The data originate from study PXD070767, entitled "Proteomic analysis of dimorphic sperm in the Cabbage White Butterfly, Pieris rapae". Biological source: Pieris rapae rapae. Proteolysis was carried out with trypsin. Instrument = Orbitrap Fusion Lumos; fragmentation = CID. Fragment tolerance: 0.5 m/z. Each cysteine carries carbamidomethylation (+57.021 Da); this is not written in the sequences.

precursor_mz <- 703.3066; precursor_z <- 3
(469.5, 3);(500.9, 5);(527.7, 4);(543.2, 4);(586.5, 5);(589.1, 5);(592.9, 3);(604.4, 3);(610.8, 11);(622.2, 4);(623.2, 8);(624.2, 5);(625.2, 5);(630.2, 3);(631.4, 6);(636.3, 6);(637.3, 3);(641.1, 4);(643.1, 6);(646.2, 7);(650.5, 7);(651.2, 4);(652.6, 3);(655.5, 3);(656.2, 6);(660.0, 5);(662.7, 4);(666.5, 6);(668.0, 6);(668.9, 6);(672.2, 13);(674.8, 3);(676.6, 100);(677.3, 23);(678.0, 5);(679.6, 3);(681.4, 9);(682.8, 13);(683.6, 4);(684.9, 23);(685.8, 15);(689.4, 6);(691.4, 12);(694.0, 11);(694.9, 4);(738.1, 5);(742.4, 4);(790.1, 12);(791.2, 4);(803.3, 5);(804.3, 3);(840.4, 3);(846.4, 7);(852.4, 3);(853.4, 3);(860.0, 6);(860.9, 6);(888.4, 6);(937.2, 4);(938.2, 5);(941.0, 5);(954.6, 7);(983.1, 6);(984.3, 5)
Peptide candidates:
* AASCINRDPWFCEYYR, 90%
Theoretical neutral mass: 2106.9040 Da | Precursor mass error: -2.9 ppm | Share of listed intensity explained: 7% | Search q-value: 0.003 | Protein: Hexosyltransferase (PIBRA_LOCUS4268, A0A9P0T7S5) | Protein positions: 457-472 | Observed mass: 2106.898 Da | Residues the ladder does not order: A1-D8, P9-F11, E13-R16
Interpreted peaks: y8 2+ = 610.8, y4 = 630.2, y5 = 790.1, y5 iso1 = 791.2, b8 = 888.4